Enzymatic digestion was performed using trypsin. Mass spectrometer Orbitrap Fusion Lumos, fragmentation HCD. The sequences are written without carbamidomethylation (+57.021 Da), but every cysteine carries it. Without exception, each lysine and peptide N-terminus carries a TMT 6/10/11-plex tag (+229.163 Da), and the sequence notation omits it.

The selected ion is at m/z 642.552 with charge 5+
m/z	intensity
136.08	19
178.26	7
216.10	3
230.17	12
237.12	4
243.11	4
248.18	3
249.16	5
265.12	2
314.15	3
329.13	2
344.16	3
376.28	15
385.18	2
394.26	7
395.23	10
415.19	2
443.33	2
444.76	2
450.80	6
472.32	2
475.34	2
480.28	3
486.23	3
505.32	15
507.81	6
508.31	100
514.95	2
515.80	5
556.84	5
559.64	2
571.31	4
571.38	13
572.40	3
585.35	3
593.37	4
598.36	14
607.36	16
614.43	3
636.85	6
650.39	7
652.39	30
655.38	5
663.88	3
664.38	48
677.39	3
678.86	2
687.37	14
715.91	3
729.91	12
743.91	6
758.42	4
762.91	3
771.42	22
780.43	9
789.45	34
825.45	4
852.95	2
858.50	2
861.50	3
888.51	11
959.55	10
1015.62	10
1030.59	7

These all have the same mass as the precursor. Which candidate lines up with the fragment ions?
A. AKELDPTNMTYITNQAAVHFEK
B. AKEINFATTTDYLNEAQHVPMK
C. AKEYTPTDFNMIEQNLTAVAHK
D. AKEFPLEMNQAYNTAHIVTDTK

A, AKELDPTNMTYITNQAAVHFEK.

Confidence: 0.99
Marked peaks: Imm-Y (136.08), internal TN (216.10), intact tag (230.17), internal TY-CO (237.12), internal NQ (243.11), internal TY (265.12), internal NQA (314.15), internal TNQ (344.16), y1 (376.28), internal NQAA (385.18), b3(2+) (394.26), y4(2+) (395.23), internal TNQA (415.19), y5(2+) (444.76), b4(2+) (450.80), y6(2+) (480.28), y2 (505.32), b5(2+) (508.31), y7(2+) (515.80), b6(2+) (556.84), y8-NH3(2+) (571.31), b7-H2O(2+) (598.36), b7(2+) (607.36), y9(2+) (636.85), y3 (652.39), b8-H2O(2+) (655.38), b8(2+) (664.38), y10-NH3(2+) (678.86), y10(2+) (687.37), b9(2+) (729.91), y11(2+) (743.91), b10(2+) (780.43), y4 (789.45), y12(2+) (825.45), b11-H2O(2+) (852.95), y5 (888.51), y6 (959.55), b5 (1015.62), y7 (1030.59)